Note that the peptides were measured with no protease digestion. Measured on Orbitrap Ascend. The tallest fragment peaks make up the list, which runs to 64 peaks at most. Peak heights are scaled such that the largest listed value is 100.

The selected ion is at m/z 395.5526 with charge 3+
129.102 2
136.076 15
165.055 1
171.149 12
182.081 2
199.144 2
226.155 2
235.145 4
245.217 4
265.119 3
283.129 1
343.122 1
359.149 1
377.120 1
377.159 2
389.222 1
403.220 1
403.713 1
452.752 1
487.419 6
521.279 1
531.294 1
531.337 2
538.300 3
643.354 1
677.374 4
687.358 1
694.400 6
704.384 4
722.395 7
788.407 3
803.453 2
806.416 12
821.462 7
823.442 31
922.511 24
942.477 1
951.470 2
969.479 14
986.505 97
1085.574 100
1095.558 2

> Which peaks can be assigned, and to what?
{"immonium Y": 136.08, "a2": 171.15, "y1": 182.08, "b2": 199.14, "y2-H2O": 265.12, "y2": 283.13, "y6-H2O++": 403.22, "y6-NH3++": 403.71, "y4": 538.30, "y5-NH3": 677.37, "y5": 694.40, "y6-NH3": 806.42, "y6": 823.44, "y7-NH3": 969.48, "y7": 986.51, "y8": 1085.57}

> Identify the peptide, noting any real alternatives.
VVYERVRTY
Probability correct: 0.99
Runners-up: nothing close

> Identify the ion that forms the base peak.
The signal at m/z 1085.574 is annotated y8: the last 8 residues (VYERVRTY), charge 1+.

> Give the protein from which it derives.
Protein POF1B (POF1B, Q8WVV4), residues 47 to 55.

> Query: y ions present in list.
y1, y2, y4, y5, y6, y7 and y8.

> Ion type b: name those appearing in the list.
b2.